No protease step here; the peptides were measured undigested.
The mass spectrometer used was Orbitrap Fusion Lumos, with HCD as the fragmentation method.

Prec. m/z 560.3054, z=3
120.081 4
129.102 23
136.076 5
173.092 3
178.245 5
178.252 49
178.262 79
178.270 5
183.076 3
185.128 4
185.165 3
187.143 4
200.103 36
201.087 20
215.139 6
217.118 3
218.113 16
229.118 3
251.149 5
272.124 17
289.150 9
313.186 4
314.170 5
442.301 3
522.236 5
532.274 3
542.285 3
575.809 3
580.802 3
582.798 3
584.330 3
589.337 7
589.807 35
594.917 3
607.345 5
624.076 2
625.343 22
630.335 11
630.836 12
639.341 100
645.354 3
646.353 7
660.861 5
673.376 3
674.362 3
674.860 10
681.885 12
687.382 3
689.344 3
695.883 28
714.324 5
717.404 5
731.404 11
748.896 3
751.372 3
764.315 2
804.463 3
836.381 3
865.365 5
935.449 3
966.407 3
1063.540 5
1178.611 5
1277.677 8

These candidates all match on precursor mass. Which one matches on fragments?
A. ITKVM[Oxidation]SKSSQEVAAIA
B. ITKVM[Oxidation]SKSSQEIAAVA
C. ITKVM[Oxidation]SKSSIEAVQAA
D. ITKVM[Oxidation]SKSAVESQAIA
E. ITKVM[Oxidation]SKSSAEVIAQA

Choice E (ITKVM[Oxidation]SKSSAEVIAQA). A count of matched b and y ions gives 4 for A, 5 for B, 7 for C, 6 for D and 12 for E.

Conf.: 0.99
Marked peaks: {"639.341": "b12^2+", "200.103": "y2-H2O", "589.807": "b11^2+", "695.883": "b13^2+", "201.087": "y2-NH3", "272.124": "y3-NH3", "218.113": "y2", "731.404": "b14^2+", "289.150": "y3", "1277.677": "b12", "589.337": "b5", "215.139": "b2", "1178.611": "b11", "187.143": "a2", "313.186": "internal IAQ", "185.128": "internal IA", "804.463": "b7", "229.118": "internal EV", "580.802": "b11-H2O^2+", "442.301": "b4"}